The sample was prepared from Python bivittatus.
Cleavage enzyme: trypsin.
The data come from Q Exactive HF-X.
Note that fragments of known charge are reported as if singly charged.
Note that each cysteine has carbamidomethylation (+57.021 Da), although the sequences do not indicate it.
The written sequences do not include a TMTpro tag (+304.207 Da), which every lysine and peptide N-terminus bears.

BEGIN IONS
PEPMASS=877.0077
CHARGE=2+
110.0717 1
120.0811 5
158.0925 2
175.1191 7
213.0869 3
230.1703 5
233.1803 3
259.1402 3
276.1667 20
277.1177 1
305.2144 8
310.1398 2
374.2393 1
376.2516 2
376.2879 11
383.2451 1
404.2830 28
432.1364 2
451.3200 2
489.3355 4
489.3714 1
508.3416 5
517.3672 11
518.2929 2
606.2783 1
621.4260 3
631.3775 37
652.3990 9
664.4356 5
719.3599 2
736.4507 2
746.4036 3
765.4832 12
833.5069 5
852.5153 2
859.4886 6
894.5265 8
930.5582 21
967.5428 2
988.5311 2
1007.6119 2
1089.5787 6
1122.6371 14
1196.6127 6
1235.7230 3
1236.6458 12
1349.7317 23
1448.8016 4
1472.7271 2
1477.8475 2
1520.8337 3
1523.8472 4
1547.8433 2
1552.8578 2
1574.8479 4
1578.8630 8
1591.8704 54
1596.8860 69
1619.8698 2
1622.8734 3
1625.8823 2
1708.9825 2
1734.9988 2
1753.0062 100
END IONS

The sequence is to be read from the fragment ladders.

The precursor, m/z 877.0077 with charge state 2+, has neutral mass 1752.001 Da.

y series, read from the C-terminus, beginning at water plus a proton (19.018):
y1 175.1191: +156.1013 = R
y2 276.1667: +101.0476 = T
y4 518.2929: +242.1262 = a gap (could be E + L/I, in either order)
y5 631.3775: +113.0846 = L/I
y6 746.4036: +115.0261 = possibly D
y7 859.4886: +113.0850 = L/I
y8 988.5311: +129.0425 = E
y9 1089.5787: +101.0476 = T
y10 1236.6458: +147.0671 = F
y11 1349.7317: +113.0859 = L/I
MH+ exceeds the last y ion by 403.28, corresponding to V with the terminal +304.21

Starting from a proton (1.007), the b series reads from the N-terminus:
b1 404.2830: +403.2757 = V with the terminal +304.21
b2 517.3672: +113.0842 = L/I
b3 664.4356: +147.0684 = F
b4 765.4832: +101.0476 = T
b5 894.5265: +129.0433 = E
b6 1007.6119: +113.0854 = L/I
b7 1122.6371: +115.0252 = possibly D
b8 1235.7230: +113.0859 = L/I
b10 1477.8475: +242.1245 = a gap (could be E + L/I, in either order)
Beyond the last b ion, up to the whole peptide (MH+, less water): 257.15 = a gap (could be R + T, in either order)

Combined: VLFTEL[115.0252]L[242.1245]TR. These steps give only the mass of each gap. L stands for leucine or isoleucine, which have the same mass.

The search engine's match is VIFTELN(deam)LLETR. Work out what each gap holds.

Gap 115.0252 -> N(deam) (115.027)
Gap 242.1245 -> LE (242.127)
The whole peptide comes to 1751.999 Da, against 1752.001 measured.

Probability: 99%
Fragment ions: y1 +R (175.1191); y2 +T (276.1667); y4 +LE (518.2929); y5 +L (631.3775); y6 +N(deam) (746.4036); y7 +L (859.4886); y8 +E (988.5311); y9 +T (1089.5787); y10 +F (1236.6458); y11 +I (1349.7317); b1 +V (404.2830); b2 +I (517.3672); b3 +F (664.4356); b4 +T (765.4832); b5 +E (894.5265); b6 +L (1007.6119); b7 +N(deam) (1122.6371); b8 +L (1235.7230); b10 +LE (1477.8475); y1-NH3 (158.0925); y2-NH3 (259.1402); a1 (376.2879); a2 (489.3714); parent (1753.0062); Imm-F (120.0811); whole tag (305.2144)